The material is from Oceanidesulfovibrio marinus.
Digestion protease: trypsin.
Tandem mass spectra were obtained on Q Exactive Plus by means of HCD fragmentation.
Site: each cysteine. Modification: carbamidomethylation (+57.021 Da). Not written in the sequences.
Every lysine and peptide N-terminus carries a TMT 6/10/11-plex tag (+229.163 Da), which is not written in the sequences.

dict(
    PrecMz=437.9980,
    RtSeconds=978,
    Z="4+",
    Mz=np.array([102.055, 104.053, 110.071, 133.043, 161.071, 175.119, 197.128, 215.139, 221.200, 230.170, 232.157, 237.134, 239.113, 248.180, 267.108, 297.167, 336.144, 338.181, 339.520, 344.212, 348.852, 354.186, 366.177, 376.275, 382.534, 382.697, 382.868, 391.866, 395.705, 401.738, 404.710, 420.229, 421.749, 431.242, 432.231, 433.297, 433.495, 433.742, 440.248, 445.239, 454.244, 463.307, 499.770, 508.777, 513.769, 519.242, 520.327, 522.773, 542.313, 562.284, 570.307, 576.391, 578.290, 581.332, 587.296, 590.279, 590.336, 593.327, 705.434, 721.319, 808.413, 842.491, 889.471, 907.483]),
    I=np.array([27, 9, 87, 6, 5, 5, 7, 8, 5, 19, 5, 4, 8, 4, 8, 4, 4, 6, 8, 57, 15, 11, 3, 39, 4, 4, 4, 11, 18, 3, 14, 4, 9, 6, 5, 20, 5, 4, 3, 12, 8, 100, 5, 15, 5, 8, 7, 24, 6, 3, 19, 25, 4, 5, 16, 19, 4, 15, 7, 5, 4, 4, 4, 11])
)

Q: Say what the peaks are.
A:
m/z 102.055: immonium E
m/z 110.071: immonium H
m/z 230.170: cleaved tag
m/z 232.157: y2^2+
m/z 237.134: internal VH
m/z 239.113: internal HT
m/z 267.108: internal EH
m/z 338.181: internal HTV
m/z 344.212: b1
m/z 348.852: b7^3+
m/z 354.186: b4^2+
m/z 366.177: internal VHE
m/z 376.275: y1
m/z 391.866: b8^3+
m/z 395.705: b5-18^2+
m/z 404.710: b5^2+
m/z 421.749: y5^2+
m/z 433.495: prec-18^4+
m/z 433.742: prec-17^4+
m/z 445.239: b6-18^2+
m/z 454.244: b6^2+
m/z 463.307: y2
m/z 513.769: b7-18^2+
m/z 522.773: b7^2+
m/z 542.313: a3
m/z 570.307: b3
m/z 576.391: y3
m/z 578.290: b8-18^2+
m/z 581.332: y8-18^2+
m/z 587.296: b8^2+
m/z 590.336: y8^2+
m/z 705.434: y4
m/z 808.413: b5
m/z 842.491: y5
m/z 889.471: b6-18
m/z 907.483: b6

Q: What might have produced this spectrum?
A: NPEHTVHELSK
P(correct): 99%
Alternatives: none